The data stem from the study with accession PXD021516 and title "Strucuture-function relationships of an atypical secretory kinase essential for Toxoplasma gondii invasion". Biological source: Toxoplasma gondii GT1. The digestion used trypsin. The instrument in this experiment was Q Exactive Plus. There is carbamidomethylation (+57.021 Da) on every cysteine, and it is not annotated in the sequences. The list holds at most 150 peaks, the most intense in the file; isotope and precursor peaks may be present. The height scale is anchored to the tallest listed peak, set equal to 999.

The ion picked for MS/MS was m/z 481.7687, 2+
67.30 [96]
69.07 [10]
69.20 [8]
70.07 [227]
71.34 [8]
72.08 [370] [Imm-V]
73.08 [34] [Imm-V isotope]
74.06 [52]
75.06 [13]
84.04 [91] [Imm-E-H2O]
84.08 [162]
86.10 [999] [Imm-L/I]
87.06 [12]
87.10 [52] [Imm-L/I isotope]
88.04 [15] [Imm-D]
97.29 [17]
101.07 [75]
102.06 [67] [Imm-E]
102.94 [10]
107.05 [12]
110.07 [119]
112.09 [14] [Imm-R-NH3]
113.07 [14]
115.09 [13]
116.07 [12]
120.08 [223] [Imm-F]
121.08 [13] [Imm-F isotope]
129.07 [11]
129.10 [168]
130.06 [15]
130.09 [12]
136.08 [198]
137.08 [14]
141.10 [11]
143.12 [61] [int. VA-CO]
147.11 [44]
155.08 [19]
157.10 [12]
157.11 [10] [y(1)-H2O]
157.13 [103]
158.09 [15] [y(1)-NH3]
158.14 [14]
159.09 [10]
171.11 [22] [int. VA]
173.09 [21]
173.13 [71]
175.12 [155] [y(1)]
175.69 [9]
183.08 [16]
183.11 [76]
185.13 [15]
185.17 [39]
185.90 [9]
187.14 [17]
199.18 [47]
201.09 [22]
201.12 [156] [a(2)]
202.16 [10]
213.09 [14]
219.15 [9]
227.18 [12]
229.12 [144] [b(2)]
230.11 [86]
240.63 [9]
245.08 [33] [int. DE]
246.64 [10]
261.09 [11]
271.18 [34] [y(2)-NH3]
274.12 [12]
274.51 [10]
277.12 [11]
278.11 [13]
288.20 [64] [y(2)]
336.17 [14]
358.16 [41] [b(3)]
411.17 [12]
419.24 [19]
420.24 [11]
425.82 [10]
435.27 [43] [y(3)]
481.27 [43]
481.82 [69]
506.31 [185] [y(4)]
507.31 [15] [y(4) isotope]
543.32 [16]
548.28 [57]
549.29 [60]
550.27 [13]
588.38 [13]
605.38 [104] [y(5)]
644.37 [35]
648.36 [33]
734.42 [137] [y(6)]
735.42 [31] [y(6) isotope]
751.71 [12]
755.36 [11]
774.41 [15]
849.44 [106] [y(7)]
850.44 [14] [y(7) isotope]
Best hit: LDEVAFLR
Est. probability: 0.99
PTMs: none; Formula: C44H71N11O13; Matched intensity: 57%; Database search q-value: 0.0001; Source protein: PCI domain-containing protein (TGGT1_207770, A0A125YVW7); Location: 132-139; Measured neutral mass: 961.523 Da; Order not fixed by the main ion series: none